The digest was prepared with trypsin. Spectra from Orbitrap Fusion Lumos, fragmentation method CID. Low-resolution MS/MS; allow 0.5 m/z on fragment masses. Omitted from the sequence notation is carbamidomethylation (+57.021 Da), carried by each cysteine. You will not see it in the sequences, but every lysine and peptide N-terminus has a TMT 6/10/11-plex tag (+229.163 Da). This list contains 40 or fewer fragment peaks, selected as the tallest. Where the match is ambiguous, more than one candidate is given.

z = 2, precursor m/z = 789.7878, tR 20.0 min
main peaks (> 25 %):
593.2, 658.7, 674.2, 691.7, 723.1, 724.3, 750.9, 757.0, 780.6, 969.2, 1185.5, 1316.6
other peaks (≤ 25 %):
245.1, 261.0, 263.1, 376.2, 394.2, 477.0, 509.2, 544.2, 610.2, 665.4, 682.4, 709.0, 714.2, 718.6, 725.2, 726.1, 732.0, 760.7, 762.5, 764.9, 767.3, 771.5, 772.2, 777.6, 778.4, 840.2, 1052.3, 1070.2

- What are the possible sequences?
  1) EAS(+79.97)ENETDMED 0.99

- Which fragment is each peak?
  {"b8": 1185.5, "b9": 1316.6, "b6": 969.2, "precursor-H2O++": 780.6, "y5": 610.2, "b7": 1070.2, "y3": 394.2, "b7-H2O": 1052.3, "y2-H2O": 245.1, "y3-H2O": 376.2, "y4": 509.2, "b5": 840.2, "y2": 263.1, "b4": 726.1}

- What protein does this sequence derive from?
  Nesprin-2 (SYNE2, Q8WXH0), residues 6359 to 6369.